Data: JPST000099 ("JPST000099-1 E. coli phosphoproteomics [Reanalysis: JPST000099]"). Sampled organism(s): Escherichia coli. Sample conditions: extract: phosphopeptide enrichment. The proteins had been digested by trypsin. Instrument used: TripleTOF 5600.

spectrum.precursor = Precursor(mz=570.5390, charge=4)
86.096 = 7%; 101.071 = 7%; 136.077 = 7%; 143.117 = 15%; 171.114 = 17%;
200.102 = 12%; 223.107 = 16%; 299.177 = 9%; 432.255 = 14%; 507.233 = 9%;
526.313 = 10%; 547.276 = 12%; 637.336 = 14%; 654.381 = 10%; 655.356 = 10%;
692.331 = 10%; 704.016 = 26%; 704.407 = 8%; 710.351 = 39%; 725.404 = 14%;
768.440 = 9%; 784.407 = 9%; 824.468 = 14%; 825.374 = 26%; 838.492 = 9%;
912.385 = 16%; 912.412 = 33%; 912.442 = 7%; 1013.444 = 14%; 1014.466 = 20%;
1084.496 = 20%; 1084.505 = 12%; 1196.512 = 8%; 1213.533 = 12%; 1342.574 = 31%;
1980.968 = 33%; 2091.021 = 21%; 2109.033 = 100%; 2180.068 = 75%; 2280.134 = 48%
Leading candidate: VAQIRQQIEEATSDYDREK
Confidence: firm, 99%
Runners-up: none
Modified residues: none
Elemental formula: C95H155N29O36
Error: +3.5 ppm
Share of listed intensity explained: 71%
Backbone bonds with an ion: 13 of 18
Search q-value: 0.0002
From protein: Chaperonin GroEL (groEL, P0A6F7)
Residues: 346-364
Species: Escherichia coli
Peaks accounted for: Imm-L/I = 86.10; Imm-Q = 101.07; Imm-Y = 136.08; a2 = 143.12; b2 = 171.11; AQ internal = 200.10; b3 = 299.18; y3 = 432.26; y8++ = 507.23; QIRQ internal = 526.31; y4 = 547.28; y5-H2O = 692.33; y5 = 710.35; b7 = 824.47; y6 = 825.37; y7 = 912.41; y8 = 1013.44; y9 = 1084.50; y10-NH3 = 1196.51; y10 = 1213.53; y11 = 1342.57; y16 = 1980.97; y17-H2O = 2091.02; y17 = 2109.03; y18 = 2180.07